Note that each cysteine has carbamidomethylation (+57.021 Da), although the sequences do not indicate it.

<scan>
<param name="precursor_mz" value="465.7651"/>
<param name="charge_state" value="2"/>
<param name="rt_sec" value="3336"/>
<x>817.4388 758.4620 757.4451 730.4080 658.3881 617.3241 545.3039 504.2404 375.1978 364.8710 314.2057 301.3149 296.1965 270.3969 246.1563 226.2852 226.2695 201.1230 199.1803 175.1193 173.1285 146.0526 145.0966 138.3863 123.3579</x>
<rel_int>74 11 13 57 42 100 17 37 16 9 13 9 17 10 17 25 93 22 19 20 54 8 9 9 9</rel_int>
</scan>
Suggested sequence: SLLELEAR, probability 90%; alternatively SLLLEEAR, probability 5%
Two adjacent residues could be the other way round.
Mods: none
Formula: C40H71N11O14
Protein's organism: Chlamydomonas reinhardtii
Annotation for the first candidate: 173.13: a2+; 175.12: y1+; 201.12: b2+; 246.16: y2+; 296.20: b3-H2O+; 314.21: b3+; 375.20: y3+; 617.32: y5+; 730.41: y6+

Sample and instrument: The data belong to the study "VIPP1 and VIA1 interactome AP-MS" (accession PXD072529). Organisms in this study: Synechocystis sp. PCC 6803 and Chlamydomonas reinhardtii. Conditions of this sample: extract: co-immunoprecipitation eluate, in-gel trypsin digest. Digestion was done with trypsin. Fragmentation | HCD.